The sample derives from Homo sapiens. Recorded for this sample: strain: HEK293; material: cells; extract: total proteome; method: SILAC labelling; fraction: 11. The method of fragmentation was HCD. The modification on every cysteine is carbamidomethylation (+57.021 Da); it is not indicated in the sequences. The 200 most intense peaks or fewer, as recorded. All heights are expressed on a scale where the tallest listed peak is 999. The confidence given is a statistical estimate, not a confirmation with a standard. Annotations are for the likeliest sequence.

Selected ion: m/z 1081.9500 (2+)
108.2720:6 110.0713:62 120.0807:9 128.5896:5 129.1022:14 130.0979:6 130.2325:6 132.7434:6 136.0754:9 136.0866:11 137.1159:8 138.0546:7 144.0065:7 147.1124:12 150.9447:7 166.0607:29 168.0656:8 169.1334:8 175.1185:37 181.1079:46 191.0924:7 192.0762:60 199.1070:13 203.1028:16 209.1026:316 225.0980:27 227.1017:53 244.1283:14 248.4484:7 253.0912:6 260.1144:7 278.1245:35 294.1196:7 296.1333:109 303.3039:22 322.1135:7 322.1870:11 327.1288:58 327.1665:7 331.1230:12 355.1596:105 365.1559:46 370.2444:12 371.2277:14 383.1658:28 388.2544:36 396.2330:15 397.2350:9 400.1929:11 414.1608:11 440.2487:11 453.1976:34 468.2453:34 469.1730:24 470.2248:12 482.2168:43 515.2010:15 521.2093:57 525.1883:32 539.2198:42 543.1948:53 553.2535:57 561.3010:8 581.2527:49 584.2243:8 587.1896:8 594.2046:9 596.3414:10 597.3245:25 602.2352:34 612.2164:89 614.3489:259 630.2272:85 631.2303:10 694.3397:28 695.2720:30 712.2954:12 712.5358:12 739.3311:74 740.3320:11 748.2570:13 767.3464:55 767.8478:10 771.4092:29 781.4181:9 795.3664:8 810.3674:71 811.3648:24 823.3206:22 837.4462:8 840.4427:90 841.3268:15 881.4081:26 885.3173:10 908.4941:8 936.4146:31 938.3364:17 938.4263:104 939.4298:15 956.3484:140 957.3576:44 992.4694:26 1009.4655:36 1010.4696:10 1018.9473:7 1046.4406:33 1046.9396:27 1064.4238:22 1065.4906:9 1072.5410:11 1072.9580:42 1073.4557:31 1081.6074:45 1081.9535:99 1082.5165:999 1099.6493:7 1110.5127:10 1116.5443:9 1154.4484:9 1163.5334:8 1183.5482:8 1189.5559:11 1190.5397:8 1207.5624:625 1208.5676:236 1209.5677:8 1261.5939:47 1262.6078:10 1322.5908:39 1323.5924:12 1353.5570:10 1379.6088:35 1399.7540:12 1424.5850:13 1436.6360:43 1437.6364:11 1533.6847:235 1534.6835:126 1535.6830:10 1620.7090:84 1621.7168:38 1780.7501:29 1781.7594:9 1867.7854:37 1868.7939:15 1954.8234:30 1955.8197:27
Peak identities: 175.1185 y1; 322.1870 y2; 482.2168 y3; 553.2535 y4; 739.3311 y5; 810.3674 y6; 881.4081 y7; 938.4263 y8; 1009.4655 y9; 1110.5127 y10; 1207.5624 y11; 1322.5908 y12; 1379.6088 y13; 1436.6360 y14; 1533.6847 y15; 767.3464 y15++; 1620.7090 y16; 1780.7501 y17; 1867.7854 y18; 1954.8234 y19; 1046.4406 y20++; 209.1026 b2; 296.1333 b3; 383.1658 b4; 543.1948 b5; 630.2272 b6; 841.3268 b9; 956.3484 b10; 1154.4484 b12; 1353.5570 b15; 1424.5850 b16; 1189.5559 y11-H2O; 1190.5397 y11-NH3; 191.0924 b2-H2O; 278.1245 b3-H2O; 365.1559 b4-H2O; 525.1883 b5-H2O; 612.2164 b6-H2O; 823.3206 b9-H2O; 938.3364 b10-H2O; 181.1079 a2; 515.2010 a5; 602.2352 a6; 1072.9580 prec-H2O++; 1081.9535 prec++; 199.1070 internal PT; 225.0980 internal HS; 327.1288 internal PGGD; 327.1665 internal PTAG; 110.0713 imm H; 120.0807 imm F; 631.2303 b6 isotope; 740.3320 y5 isotope; 767.8478 y15++ isotope; 811.3648 y6 isotope; 939.4298 y8 isotope; 957.3576 b10 isotope; 1010.4696 y9 isotope; 1046.9396 y20++ isotope; 1073.4557 prec-H2O++ isotope; 1208.5676 y11 isotope; 1209.5677 y11 2nd isotope; 1323.5924 y12 isotope; 1437.6364 y14 isotope; 1534.6835 y15 isotope; 1535.6830 y15 2nd isotope; 1621.7168 y16 isotope; 1781.7594 y17 isotope; 1868.7939 y18 isotope; 1955.8197 y19 isotope
Putative peptide: AHSSCSPGGDPTAGAAWACFR
How sure: strong, 90%
Mods: only the fixed ones
Molecular formula: C90H131N29O30S2
Error: -9.4 ppm
Explained intensity: 59%
From protein: Iron-sulfur cluster assembly factor IBA57, mitochondrial (IBA57, Q5T440)
Order not shown by the fragments: none